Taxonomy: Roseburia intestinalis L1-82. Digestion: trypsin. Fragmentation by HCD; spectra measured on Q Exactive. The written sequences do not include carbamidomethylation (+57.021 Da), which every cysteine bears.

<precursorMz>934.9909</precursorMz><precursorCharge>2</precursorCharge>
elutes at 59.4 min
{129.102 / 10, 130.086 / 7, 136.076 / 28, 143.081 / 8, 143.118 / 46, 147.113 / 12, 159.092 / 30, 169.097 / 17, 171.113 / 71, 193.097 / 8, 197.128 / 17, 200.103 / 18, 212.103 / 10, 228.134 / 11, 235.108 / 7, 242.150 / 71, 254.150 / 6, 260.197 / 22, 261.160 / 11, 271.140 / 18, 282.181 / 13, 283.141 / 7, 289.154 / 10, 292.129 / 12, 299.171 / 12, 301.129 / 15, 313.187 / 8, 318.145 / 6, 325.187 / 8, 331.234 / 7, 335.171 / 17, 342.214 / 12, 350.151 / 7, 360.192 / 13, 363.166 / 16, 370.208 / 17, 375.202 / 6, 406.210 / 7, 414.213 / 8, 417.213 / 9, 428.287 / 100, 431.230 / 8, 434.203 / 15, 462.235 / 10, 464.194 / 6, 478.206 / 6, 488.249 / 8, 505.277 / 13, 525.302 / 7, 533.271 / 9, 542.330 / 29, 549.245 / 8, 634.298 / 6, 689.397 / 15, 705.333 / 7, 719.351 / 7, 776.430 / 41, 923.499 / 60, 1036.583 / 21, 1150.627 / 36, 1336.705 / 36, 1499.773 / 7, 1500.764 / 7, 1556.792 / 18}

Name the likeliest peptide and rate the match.
AVAAGYWNLFSFNPALK
Conf.: firm, 99%

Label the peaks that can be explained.
y4 428.29; b3 242.15; b2 171.11; y8 923.50; a2 143.12; y7 776.43; y11 1336.71; y10 1150.63; Imm-W 159.09; y5 542.33; Imm-Y 136.08; y2 260.20; y9 1036.58; y13 1556.79; AAG internal 200.10; PA internal 169.10; b5 370.21; AAGY internal 363.17; WN internal 301.13; y6 689.40; PAL internal 282.18; a6 505.28; a5 342.21; y1 147.11; AGY internal 292.13; VAAG internal 299.17; LF internal 261.16; NL internal 228.13; NLFS internal 462.24; y1-H2O 129.10; NP internal 212.10; b6 533.27; AA internal 143.08; b4 313.19; WNL internal 414.21; y12+i 1500.76; NPA internal 283.14; y5-NH3 525.30; YW internal 350.15; y1-NH3 130.09; y12 1499.77; b7 719.35; FS internal 235.11; y3 331.23; YWN internal 464.19; NLF internal 375.20; AGYW internal 478.21

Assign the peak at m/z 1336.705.
The ion y11 accounts for m/z 1336.705: the last 11 residues (WNLFSFNPALK), charge 1+.

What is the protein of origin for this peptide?
Pyruvate:ferredoxin oxidoreductase (nifJ, C7GD83), residues 1100 to 1116.

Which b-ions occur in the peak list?
b2, b3, b4, b5, b6 and b7.